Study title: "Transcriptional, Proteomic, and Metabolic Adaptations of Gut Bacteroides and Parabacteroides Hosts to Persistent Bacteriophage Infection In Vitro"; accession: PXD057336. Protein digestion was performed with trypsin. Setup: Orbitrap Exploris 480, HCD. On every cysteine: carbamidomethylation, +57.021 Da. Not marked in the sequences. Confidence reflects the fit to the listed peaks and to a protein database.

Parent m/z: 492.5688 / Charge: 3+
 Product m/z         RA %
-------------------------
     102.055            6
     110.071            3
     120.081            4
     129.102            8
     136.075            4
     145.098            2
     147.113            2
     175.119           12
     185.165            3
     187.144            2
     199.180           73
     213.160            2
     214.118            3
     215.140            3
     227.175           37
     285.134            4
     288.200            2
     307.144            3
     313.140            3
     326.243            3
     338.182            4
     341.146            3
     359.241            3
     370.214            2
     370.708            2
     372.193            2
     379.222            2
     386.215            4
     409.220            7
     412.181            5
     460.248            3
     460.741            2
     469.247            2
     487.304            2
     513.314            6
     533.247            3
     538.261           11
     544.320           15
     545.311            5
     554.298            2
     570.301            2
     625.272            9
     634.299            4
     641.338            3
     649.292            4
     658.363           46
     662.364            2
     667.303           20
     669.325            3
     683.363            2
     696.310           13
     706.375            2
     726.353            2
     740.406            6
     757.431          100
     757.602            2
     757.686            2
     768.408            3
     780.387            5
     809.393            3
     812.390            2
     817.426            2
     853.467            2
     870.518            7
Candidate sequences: {"FHPNEAIEEAYR": "99%"}
Modifications: none | Calculated mass: 1474.6841 Da | Mass error: +0.3 ppm | Cleavages seen: 8 of 11 | Measured neutral mass: 1474.685 Da
Peak identities:
102.055 E immonium
110.071 H immonium
120.081 F immonium
136.075 Y immonium
175.119 y1
285.134 b2
313.140 b5^2
338.182 y2
341.146 internal PNE
409.220 y3
412.181 internal PNEA
538.261 y4
625.272 b5
649.292 y5-H2O
667.303 y5
696.310 b6
780.387 y6
809.393 b7
Likely co-fragmented peptide: LIVNGQAIR/2 at m/z 492.30, with b2 227.175, y2 288.200, b3 326.243, y3 359.241, y5 544.320, y6 658.363, y7 757.431, y8 870.518